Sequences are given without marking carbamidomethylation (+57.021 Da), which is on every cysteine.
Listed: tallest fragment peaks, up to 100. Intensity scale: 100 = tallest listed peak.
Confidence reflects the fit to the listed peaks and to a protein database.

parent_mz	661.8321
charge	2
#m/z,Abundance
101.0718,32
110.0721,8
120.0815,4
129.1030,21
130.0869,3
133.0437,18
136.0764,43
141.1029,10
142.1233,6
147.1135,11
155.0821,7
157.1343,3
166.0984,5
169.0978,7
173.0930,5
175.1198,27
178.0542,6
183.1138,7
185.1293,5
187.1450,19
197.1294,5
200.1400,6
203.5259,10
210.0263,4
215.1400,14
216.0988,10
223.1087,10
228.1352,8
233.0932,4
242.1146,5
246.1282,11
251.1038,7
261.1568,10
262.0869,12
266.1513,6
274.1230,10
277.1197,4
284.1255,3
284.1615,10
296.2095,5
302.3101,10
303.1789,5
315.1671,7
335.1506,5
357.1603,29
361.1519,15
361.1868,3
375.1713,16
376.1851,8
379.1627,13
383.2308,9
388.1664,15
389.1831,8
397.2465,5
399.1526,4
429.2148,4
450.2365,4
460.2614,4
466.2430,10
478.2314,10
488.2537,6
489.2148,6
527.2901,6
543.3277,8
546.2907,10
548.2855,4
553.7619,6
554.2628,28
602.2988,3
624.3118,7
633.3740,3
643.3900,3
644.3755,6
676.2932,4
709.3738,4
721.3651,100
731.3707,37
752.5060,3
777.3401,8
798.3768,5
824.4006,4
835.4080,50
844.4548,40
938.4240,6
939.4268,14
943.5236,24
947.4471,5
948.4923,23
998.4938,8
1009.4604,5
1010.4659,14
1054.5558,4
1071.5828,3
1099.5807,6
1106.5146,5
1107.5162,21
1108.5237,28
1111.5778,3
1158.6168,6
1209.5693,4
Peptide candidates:
1) ITCLNPSAYQR	confident
Modifications: only the fixed ones
Calculated mass: 1321.6449 Da
Precursor error: +3.6 ppm
Intensity explained: 42%
Bond coverage: 9 of 10
Source protein: Versican core protein (VCAN, P81282)
Location: 3335-3345
Taxon: Bos taurus
Matched peaks:
- immonium Q, 101.0718
- immonium C(cam), 133.0437
- immonium Y, 136.0764
- y1, 175.1198
- a2, 187.1450
- b2-18, 197.1294
- b2, 215.1400
- y2, 303.1789
- b3-18, 357.1603
- y6(2+), 361.1868
- b3, 375.1713
- int CLN, 388.1664
- a4, 460.2614
- y3, 466.2430
- b4, 488.2537
- int TCLN, 489.2148
- b5, 602.2988
- y5, 624.3118
- y6, 721.3651
- y7, 835.4080
- y8, 948.4923
- y9, 1108.5237
- y10, 1209.5693

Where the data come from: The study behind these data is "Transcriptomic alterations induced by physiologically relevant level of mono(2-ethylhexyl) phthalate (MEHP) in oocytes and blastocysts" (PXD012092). The biological material was derived from Bos taurus. Experimental condition: material: in vitro matured oocytes (pool of 200). The digestion used trypsin. Acquisition was done on Q Exactive.